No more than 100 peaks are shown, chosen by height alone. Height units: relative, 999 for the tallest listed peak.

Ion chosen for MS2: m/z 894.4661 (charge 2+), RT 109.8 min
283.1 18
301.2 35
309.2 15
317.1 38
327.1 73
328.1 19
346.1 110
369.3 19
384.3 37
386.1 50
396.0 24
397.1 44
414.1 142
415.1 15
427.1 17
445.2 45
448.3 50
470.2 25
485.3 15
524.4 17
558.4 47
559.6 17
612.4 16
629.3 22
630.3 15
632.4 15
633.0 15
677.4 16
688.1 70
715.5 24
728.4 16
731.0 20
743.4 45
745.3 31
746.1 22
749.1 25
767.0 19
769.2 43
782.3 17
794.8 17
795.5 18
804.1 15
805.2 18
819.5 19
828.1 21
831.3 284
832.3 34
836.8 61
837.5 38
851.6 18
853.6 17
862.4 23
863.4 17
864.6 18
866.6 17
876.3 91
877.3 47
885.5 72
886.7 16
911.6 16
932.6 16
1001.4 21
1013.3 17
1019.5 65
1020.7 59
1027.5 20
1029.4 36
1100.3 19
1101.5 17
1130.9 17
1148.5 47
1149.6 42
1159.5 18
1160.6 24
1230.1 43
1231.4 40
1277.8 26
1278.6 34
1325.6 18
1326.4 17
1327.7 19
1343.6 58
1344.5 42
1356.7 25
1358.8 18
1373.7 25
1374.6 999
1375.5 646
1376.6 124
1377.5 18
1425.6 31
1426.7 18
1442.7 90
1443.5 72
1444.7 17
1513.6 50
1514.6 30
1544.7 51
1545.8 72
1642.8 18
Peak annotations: 346.1 = y3 +AQK | 445.2 = y4 +V | 558.4 = y5 +L | 629.3 = y6 +A | 743.4 = y7 +N | 1019.5 = y9 +EF | 1148.5 = y10 +E | 1374.6 = y12 +PE | 1544.7 = y14 +GL | 836.8 = y15(2+) +K | 414.1 = b4 | 769.2 = b7 +PEE | 1343.6 = b12 | 1442.7 = b13 +V | 1513.6 = b14 +A | 1356.7 = y12-18 | 397.1 = b4-17 | 1425.6 = b13-17 | 386.1 = a4 | 885.5 = precursor-18(2+) | 415.1 = b4 13C | 1149.6 = y10 13C | 1344.5 = b12 13C | 1375.5 = y12 13C | 1426.7 = b13-17 13C | 1443.5 = b13 13C | 1514.6 = b14 13C
Sequences that fit:
* DKGLPEEEFNALVAQK: 99%
PTMs: none
Theoretical neutral mass: 1786.9101 Da
Matched intensity: 57%
Bond coverage: 11 of 15
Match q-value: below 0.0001
Source protein: Protein YhjJ (yhjJ, P37648)
Protein positions: 363-378
Organism: Escherichia coli

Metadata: The sample was sourced from Escherichia coli. Conditions of this sample: material: cells. Proteolysis was carried out with trypsin. Which instrument and fragmentation? LTQ Orbitrap Elite and CID. Fragments were measured at unit resolution, so match them within 0.5 m/z.